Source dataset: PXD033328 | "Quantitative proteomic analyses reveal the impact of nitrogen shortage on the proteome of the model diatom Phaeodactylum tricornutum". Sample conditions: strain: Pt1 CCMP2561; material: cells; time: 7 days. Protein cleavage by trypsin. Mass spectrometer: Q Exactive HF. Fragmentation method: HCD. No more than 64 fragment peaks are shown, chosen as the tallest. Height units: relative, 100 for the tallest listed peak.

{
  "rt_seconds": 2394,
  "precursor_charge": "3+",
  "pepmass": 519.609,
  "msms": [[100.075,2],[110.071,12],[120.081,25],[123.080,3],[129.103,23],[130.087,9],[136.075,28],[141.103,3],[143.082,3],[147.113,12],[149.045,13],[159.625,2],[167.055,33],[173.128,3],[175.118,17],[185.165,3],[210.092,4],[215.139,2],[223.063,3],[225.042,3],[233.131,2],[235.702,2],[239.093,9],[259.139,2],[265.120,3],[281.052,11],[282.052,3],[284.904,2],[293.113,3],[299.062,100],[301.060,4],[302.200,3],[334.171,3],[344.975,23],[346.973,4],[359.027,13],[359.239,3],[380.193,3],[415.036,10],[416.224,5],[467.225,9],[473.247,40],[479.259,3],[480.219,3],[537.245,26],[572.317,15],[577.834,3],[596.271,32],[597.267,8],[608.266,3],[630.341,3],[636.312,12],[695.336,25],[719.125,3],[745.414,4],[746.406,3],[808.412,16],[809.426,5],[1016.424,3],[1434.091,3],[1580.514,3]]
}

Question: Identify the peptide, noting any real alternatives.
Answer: SEIHEVILVGGM(+15.99)TR
ID confidence: 0.99

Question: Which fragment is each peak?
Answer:
* 110.071 = immonium H
* 175.118 = y1
* 259.139 = y2-NH3
* 380.193 = int(EIH)
* 416.224 = y4-CH4SO
* 467.225 = b4
* 473.247 = y5-CH4SO
* 479.259 = int(IHEV)
* 480.219 = y4
* 537.245 = y5
* 572.317 = y6-CH4SO
* 596.271 = b5
* 636.312 = y6
* 695.336 = b6
* 808.412 = b7

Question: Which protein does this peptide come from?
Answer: Molecular chaperone DnaK (PTTT1_LOCUS3338, A0A8J9T522), residues 11 to 24.

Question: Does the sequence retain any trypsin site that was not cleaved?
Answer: Missed sites: 0.